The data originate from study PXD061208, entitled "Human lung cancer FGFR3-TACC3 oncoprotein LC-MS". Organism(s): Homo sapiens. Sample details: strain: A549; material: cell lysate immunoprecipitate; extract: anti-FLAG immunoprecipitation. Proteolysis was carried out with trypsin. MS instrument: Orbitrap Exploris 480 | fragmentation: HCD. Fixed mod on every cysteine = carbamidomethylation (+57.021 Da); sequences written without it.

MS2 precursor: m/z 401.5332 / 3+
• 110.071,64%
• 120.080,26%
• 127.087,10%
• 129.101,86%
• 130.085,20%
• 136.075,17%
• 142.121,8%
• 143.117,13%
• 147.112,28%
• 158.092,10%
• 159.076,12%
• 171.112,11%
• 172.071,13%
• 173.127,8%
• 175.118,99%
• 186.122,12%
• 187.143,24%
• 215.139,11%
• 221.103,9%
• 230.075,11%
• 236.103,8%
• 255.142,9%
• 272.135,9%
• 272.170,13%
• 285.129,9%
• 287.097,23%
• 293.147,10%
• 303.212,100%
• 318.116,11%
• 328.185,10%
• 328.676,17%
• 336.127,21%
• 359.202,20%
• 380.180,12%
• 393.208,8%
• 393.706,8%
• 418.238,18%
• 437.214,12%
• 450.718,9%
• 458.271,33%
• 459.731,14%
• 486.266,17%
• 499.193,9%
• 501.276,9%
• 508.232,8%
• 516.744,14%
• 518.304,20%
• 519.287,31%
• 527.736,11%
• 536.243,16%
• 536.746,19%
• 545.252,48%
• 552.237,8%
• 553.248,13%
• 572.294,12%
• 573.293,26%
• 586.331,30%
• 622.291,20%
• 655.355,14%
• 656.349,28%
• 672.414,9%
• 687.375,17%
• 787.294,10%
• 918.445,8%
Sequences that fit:
  LGNDFHTN(+0.98)KR | 0.99
PTMs: deamidation on N8
Molecular formula: C51H79N17O17
Matched intensity: 49%
Bonds covered: 8 of 9
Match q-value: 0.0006
Source protein: Small ribosomal subunit protein eS17 (RPS17, P08708)
Location: 24-33
Organism: Homo sapiens
Neutral mass: 1201.578 Da
Stretches of unproven order: D4-F5
Fragment ions:
imm(H): 110.071
imm(F): 120.080
a2: 143.117
y1-NH3: 158.092
b2: 171.112
internal-GN: 172.071
y1: 175.118
internal-ND: 230.075
internal-GND: 287.097
y2: 303.212
y5^2: 328.676
y6-H2O^2: 393.208
y6-H2O^2 isotope: 393.706
y3: 418.238
y7-H2O^2: 450.718
y7^2: 459.731
y4-H2O: 501.276
y8-NH3^2: 508.232
y8^2: 516.744
y4: 519.287
y9-H2O^2: 536.243
y9-NH3^2: 536.746
y9^2: 545.252
y5: 656.349
y7: 918.445